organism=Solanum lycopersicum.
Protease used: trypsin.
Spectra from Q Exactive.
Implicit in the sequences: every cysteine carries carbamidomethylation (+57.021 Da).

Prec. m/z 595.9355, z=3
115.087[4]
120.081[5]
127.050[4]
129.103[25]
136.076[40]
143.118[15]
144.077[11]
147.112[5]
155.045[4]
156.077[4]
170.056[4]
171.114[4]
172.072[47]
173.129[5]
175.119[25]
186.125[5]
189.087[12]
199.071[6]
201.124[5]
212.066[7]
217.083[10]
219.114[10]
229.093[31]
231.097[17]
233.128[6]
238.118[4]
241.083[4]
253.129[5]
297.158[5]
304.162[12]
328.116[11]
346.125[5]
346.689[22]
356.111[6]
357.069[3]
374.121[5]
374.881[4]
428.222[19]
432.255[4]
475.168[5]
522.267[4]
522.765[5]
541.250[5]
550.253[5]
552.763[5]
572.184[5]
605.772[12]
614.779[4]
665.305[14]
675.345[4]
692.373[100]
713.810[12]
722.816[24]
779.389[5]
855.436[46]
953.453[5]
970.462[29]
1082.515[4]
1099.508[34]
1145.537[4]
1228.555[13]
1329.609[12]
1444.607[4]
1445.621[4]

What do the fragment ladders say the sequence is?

Precursor neutral mass is 1784.785 Da (m/z 595.9355, charge state 3+).

y series, C-terminal residue first, counted from water plus a proton (19.018):
y1 175.119: +156.101 = R
y2 304.162: +129.043 = E
y3 432.255: +128.093 = K
y5 692.373: +260.118 = a gap that could be L/I + M(+15.99), or P + Y
y6 855.436: +163.063 = Y
y7 970.462: +115.026 = D
y8 1099.508: +129.046 = E
y9 1228.555: +129.047 = E
y10 1329.609: +101.054 = T
Delta mass, final y ion to intact peptide (MH+): 456.18 = residues left unassigned

b ladder as read from the N-terminus, with a proton (1.007) as the base:
b2 172.072: +171.065 = a gap that could be G + N
b3 229.093: +57.021 = G

b 229.093 plus y 1329.609 differs from the neutral mass plus two protons by 228.10 = a gap that could be D + L/I, or E + V, or M + P, or N + N

These singly charged ions give only part of the sequence: <171.065>G<228.10>TEEDY<260.118>KER.

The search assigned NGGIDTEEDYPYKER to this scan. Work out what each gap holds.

Gap 171.065 -> NG (171.064)
Gap 228.10 -> ID (228.111)
Gap 260.118 -> PY (260.116)
The peptide's calculated mass is 1784.785 Da.

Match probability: 99%
Assigned peaks:
692.373 → y5
172.072 → b2
855.436 → y6
136.076 → Imm-Y
1099.508 → y8
229.093 → b3
970.462 → y7
175.119 → y1
722.816 → y11²⁺
346.689 → y5²⁺
428.222 → y6²⁺
231.097 → internal TE
143.118 → internal GI-CO
665.305 → y10²⁺
1228.555 → y9
1329.609 → y10
713.810 → y11-H2O²⁺
304.162 → y2
605.772 → y9-H2O²⁺
189.087 → internal DT-CO
328.116 → internal DTE-H2O
144.077 → a2
217.083 → internal DT
212.066 → b3-NH3
356.111 → internal EED-H2O
199.071 → internal DT-H2O
475.168 → internal DTEE
550.253 → y8²⁺
346.125 → internal DTE
541.250 → y8-H2O²⁺
374.121 → internal EED
1445.621 → y11 iso1
432.255 → y3
171.114 → internal GI
1444.607 → y11
614.779 → y9²⁺
155.045 → b2-NH3
675.345 → y5-NH3